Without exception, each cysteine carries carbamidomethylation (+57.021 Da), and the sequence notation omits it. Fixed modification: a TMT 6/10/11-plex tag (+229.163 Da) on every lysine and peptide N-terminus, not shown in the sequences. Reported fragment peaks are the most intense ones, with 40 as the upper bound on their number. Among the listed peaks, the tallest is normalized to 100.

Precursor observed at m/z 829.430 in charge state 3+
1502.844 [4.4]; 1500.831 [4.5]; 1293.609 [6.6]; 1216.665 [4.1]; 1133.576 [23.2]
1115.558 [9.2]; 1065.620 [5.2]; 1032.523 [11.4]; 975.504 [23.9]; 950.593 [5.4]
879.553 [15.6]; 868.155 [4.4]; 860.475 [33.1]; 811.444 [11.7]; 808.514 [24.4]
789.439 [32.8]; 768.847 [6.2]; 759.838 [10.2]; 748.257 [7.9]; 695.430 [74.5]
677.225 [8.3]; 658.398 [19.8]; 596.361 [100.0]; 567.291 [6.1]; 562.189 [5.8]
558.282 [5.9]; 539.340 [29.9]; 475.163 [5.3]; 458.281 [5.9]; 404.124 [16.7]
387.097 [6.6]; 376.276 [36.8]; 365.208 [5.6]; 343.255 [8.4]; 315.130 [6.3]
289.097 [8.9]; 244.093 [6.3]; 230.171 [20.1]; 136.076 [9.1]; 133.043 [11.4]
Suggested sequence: IDSLMADGTCQDAAIVGYK 0.99
PTMs: only the fixed ones
Elemental formula: C101[13C]8H178N24[15N]2O35S2
Calculated mass: 2485.2598 Da
Organism: Rattus norvegicus
Measured neutral mass: 2485.268 Da
Stretches of unproven order: S3-L4
What each peak is:
133.043: Imm-C(cam)
136.076: Imm-Y
230.171: intact tag
244.093: internal-QD
289.097: internal-CQ
315.130: internal-QDA
343.255: b_1
376.276: y_1
404.124: internal-CQD
458.281: b_2
475.163: internal-CQDA
539.340: y_2
596.361: y_3
658.398: b_4
695.430: y_4
789.439: b_5
808.514: y_5
860.475: b_6
879.553: y_6
950.593: y_7
975.504: b_7
1032.523: b_8
1065.620: y_8
1115.558: b_9-H2O
1133.576: b_9
1293.609: b_10

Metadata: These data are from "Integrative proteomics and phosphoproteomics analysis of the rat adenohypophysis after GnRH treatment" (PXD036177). Organism of origin: Rattus norvegicus. Experimental condition: material: adenohypophysis; multiplexed conditions: negative control and GnRH (gonadorelin) treated. Digestion protease: trypsin. Fragment spectra were generated by HCD and measured on Q Exactive HF.